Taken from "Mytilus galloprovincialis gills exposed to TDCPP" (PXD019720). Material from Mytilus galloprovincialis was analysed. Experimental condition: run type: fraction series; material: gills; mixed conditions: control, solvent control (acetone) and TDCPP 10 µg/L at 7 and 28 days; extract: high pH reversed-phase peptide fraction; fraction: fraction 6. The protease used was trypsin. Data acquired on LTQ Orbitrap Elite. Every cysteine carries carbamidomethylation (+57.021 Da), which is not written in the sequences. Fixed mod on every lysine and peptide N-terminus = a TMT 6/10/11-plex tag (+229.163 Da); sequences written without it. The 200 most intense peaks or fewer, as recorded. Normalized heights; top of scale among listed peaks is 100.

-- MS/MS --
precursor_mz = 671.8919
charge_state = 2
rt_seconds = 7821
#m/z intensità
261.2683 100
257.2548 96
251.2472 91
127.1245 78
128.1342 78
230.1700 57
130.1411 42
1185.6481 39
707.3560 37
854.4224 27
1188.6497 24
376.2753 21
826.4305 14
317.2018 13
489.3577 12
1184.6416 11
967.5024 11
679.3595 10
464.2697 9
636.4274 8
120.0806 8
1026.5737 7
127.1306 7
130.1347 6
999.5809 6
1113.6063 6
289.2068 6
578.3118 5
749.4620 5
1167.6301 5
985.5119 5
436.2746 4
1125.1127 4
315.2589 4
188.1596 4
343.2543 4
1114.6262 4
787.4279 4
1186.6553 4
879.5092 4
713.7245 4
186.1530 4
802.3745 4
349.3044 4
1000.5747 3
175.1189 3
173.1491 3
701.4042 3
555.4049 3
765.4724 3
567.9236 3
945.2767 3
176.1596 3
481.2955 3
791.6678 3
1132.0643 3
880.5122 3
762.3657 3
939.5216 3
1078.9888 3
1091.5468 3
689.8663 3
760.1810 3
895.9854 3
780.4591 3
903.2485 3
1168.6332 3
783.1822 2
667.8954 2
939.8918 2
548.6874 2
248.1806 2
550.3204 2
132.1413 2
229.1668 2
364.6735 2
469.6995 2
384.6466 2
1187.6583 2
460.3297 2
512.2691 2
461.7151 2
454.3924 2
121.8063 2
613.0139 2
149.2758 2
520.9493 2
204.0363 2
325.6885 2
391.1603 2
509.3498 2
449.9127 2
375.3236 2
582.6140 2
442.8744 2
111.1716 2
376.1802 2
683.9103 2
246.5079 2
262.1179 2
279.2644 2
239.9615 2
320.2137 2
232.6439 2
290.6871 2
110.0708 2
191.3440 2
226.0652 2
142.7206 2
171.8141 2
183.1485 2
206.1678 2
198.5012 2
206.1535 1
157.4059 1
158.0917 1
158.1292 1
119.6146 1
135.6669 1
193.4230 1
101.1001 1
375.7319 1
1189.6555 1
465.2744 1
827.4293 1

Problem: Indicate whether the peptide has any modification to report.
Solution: No, none.

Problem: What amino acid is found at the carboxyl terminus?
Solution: Lysine (K)

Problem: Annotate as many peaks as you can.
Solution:
m/z 376.2753: y1 +K
m/z 489.3577: y2 +I
m/z 636.4274: y3 +F
m/z 765.4724: y4 +E
m/z 879.5092: y5 +N
m/z 1026.5737: y6 +F
m/z 317.2018: b1 +S
m/z 464.2697: b2 +F
m/z 578.3118: b3 +N
m/z 707.3560: b4 +E
m/z 854.4224: b5 +F
m/z 967.5024: b6 +I
m/z 289.2068: a1
m/z 436.2746: a2
m/z 550.3204: a3
m/z 679.3595: a4
m/z 826.4305: a5
m/z 391.1603: int FNE
m/z 120.0806: imm(F)
m/z 230.1700: intact tag
m/z 127.1245: tag reporter
m/z 127.1306: tag reporter
m/z 128.1342: tag reporter
m/z 130.1347: tag reporter
m/z 130.1411: tag reporter
m/z 465.2744: b2 13C
m/z 827.4293: a5 13C
m/z 880.5122: y5 13C

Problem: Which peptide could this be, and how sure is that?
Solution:
#1 SFNEFIK (99%)

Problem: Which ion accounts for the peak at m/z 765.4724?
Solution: The ion y4 accounts for m/z 765.4724: the last 4 residues (EFIK), charge 1+.

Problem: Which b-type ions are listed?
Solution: b1, b2, b3, b4, b5 and b6.

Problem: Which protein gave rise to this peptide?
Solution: STE20-like kinase (MGAL_10B065022, A0A8B6CCH4), residues 270 to 276.

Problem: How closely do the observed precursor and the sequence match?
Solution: Calc. m/z 671.8922, error -0.4 ppm.